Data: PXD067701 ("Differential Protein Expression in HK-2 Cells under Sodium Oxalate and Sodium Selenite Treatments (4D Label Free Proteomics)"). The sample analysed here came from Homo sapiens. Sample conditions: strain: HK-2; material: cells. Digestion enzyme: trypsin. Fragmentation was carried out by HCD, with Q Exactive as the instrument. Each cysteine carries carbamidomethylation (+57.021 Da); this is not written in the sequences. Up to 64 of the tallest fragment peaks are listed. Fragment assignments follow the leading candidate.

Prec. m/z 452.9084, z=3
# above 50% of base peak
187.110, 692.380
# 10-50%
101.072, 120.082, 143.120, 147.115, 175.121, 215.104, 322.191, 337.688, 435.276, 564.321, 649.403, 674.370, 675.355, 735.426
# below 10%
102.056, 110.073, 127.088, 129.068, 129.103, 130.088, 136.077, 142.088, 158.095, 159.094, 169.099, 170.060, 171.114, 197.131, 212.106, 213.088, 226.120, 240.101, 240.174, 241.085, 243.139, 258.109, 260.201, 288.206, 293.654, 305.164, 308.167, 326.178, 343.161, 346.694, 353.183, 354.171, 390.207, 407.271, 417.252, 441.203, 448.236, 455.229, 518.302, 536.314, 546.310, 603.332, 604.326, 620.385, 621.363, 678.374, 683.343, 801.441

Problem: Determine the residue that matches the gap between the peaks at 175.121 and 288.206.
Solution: For a gap of 113.085, the match is leucine or isoleucine (L/I), with residue mass 113.084.

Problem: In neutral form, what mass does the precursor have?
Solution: 1355.703 Da, which is the difference m/z − 1.00728 multiplied by 3.

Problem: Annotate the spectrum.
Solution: {"175.121": "y1", "288.206": "y2", "417.252": "y3", "603.332": "y4", "674.370": "y5", "337.688": "y5++", "455.229": "b4", "683.343": "b6", "158.095": "y1-NH3", "293.654": "y4-NH3++", "226.120": "b2-NH3", "322.191": "b3-H2O", "326.178": "PDI internal", "441.203": "PDID internal", "102.056": "imm(E)", "159.094": "imm(W)"}

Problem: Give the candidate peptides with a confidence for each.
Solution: NKPDIDAWELR
Assignment confidence: 99%

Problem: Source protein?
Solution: Cytochrome c oxidase subunit 5A, mitochondrial (COX5A, P20674), residues 61 to 71.